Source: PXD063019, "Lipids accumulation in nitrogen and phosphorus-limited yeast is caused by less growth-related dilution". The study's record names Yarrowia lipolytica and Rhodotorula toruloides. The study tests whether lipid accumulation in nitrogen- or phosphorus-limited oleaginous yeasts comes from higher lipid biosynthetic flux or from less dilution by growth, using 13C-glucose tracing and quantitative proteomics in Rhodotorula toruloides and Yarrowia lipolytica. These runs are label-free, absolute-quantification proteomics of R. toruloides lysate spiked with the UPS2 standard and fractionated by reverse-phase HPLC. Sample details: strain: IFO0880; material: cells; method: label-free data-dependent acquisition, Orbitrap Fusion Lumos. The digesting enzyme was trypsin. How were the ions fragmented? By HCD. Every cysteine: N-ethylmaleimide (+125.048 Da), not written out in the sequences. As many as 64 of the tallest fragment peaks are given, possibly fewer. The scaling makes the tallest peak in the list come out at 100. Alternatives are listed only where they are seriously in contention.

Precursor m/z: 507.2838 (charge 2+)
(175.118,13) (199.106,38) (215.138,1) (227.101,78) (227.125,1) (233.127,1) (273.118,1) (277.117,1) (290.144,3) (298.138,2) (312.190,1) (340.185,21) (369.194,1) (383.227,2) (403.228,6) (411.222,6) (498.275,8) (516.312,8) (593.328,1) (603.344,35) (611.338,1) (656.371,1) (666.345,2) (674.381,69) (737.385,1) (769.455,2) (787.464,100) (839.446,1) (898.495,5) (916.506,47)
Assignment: PEIASLIDR
Estimated probability: 99%
PTMs: none
Precursor error: -2.2 ppm
Bond coverage: 8 of 8
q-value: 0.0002
Observed mass: 1012.553 Da
Residues whose order the peaks leave open: none
Marked peaks: y7 = 787.464, b2 = 227.101, y6 = 674.381, y8 = 916.506, a2 = 199.106, y5 = 603.344, b3 = 340.185, y1 = 175.118, precursor-H2O 2+ = 498.275, y4 = 516.312, b4 = 411.222, y3 = 403.228, y8-H2O = 898.495, y2 = 290.144, a4 = 383.227, y7-H2O = 769.455, b6-H2O = 593.328, y2-NH3 = 273.118, y6-H2O = 656.371, b8 = 839.446, b6 = 611.338, a3 = 312.190